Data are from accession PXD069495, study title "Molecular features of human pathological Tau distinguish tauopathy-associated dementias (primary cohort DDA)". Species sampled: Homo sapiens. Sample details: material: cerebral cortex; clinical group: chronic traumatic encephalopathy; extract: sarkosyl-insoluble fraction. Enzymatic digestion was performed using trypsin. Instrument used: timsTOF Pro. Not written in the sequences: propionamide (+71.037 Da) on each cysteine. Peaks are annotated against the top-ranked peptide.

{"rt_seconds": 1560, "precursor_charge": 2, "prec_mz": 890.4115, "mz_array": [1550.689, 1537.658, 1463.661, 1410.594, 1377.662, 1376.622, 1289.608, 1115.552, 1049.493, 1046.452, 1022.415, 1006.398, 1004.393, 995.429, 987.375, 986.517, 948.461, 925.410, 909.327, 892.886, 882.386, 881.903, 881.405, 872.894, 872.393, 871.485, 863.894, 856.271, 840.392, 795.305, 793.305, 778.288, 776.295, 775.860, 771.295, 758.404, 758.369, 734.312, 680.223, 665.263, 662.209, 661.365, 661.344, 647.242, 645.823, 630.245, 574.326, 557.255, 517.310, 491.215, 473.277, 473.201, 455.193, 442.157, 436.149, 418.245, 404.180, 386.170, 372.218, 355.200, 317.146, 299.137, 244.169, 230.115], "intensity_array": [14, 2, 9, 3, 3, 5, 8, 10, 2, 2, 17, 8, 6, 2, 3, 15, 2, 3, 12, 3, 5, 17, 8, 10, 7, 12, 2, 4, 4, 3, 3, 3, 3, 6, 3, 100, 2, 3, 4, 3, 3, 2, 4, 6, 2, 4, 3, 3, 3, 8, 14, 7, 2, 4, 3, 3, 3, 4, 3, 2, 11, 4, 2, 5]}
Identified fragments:
  244.17 y2
  372.22 y3
  473.28 y4
  574.33 y5
  661.34 y6
  758.40 y7
  871.49 y8
  986.52 y9
  1115.55 y10
  1289.61 y11
  1376.62 y12
  1463.66 y13
  1550.69 y14
  775.86 y14++
  230.12 b2
  317.15 b3
  404.18 b4
  491.22 b5
  665.26 b6
  909.33 b8
  1022.42 b9
  355.20 y3-NH3
  299.14 b3-H2O
  386.17 b4-H2O
  473.20 b5-H2O
  647.24 b6-H2O
  776.30 b7-H2O
  1004.39 b9-H2O
  881.41 precursor-H2O++
  881.90 precursor-NH3++
  436.15 int SSSC
Proposed sequence: TQSSSCEDLPSTTQPK, 99%
Chemical formula: C71H118N20O31S
Precursor error: +5.2 ppm
Cleavages seen: 13 of 15
Order not fixed by the main ion series: T1-Q2, P15-K16